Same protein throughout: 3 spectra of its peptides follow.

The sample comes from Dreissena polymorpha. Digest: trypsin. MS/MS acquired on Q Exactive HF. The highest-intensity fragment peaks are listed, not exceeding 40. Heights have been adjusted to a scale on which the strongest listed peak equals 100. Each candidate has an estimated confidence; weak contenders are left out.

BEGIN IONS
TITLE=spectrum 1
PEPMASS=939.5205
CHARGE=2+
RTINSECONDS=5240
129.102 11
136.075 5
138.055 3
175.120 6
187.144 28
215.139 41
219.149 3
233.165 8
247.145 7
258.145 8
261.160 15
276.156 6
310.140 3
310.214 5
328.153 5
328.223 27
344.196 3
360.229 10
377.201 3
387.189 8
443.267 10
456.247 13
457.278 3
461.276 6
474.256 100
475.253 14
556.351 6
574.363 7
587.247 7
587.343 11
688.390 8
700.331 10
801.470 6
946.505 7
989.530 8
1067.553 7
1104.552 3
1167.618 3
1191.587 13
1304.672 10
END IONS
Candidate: TIIFVLSDGMLTIPTEK [near certain]
Matched peaks:
y1-H2O	129.102
a2	187.144
b2	215.139
internal-FV-CO	219.149
internal-IF-CO	233.165
internal-FV	247.145
y2-H2O	258.145
internal-IF	261.160
y2	276.156
internal-PTE-H2O	310.140
b3-H2O	310.214
internal-PTE	328.153
b3	328.223
internal-IFV	360.229
y3	377.201
y4-H2O	456.247
b4-H2O	457.278
y4	474.256
b5-H2O	556.351
b5	574.363
y5	587.343
y6	688.390
y7	801.470
y9	989.530
y10	1104.552
y11	1191.587
y12	1304.672

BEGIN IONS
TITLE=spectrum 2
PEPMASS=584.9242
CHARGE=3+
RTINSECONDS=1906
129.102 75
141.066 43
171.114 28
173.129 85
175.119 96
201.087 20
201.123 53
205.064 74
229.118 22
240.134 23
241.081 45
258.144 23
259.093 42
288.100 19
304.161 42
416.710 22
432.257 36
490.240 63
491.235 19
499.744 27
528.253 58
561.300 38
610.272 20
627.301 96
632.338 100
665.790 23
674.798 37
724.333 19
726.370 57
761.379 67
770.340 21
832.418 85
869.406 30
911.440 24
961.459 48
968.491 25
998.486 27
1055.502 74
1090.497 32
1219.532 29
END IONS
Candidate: M(+15.99)GTVEEEEAEAEKER [near certain]
Matched peaks:
b2-CH4SO	141.066
internal-TV-CO	173.129
y1	175.119
internal-EA	201.087
internal-TV	201.123
b2	205.064
internal-VE	229.118
internal-EE-H2O	241.081
internal-EE	259.093
b3-H2O	288.100
y2	304.161
y7 2+	416.710
y3	432.257
y4	561.300
y10 2+	610.272
y5	632.338
y11-H2O 2+	665.790
y11 2+	674.798
y12 2+	724.333
y6	761.379
y7	832.418
y8	961.459
y9	1090.497
y10	1219.532
Probable co-eluting peptide: IGSGQVHWER (2+, m/z 584.80): b2 171.114, b3 258.144, y3 490.240, y4 627.301, y5 726.370, y8 998.486, y9 1055.502

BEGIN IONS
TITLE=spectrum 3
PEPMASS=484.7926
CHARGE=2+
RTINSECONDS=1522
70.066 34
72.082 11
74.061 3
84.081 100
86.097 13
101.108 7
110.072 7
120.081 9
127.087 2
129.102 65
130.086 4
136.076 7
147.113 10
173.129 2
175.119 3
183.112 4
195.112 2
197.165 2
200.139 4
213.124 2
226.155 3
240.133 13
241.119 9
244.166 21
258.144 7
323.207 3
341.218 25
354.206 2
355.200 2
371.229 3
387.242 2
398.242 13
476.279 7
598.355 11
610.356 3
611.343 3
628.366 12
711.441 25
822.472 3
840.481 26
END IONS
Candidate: KELLSGPPK [near certain]
Matched peaks:
imm P	70.066
imm K-NH3	84.081
imm L/I	86.097
a1	101.108
y1-H2O	129.102
y1-NH3	130.086
y1	147.113
internal-PP	195.112
y2-H2O	226.155
b2-H2O	240.133
b2-NH3	241.119
y2	244.166
b2	258.144
y3-H2O	323.207
y3	341.218
b3-NH3	354.206
internal-LSGP	355.200
b3	371.229
y4	398.242
precursor-NH3 2+	476.279
y6	598.355
b6-H2O	610.356
b6-NH3	611.343
b6	628.366
y7	711.441
b8	822.472
y8	840.481

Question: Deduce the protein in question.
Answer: Peptidase S1 domain-containing protein (DPMN_149688, A0A9D4FGA7).

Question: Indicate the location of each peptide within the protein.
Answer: TIIFVLSDGMLTIPTEK (63-79), KELLSGPPK (153-161), MGTVEEEEAEAEKER (458-472).

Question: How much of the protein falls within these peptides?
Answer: 41 of 513 amino acid residues (8%).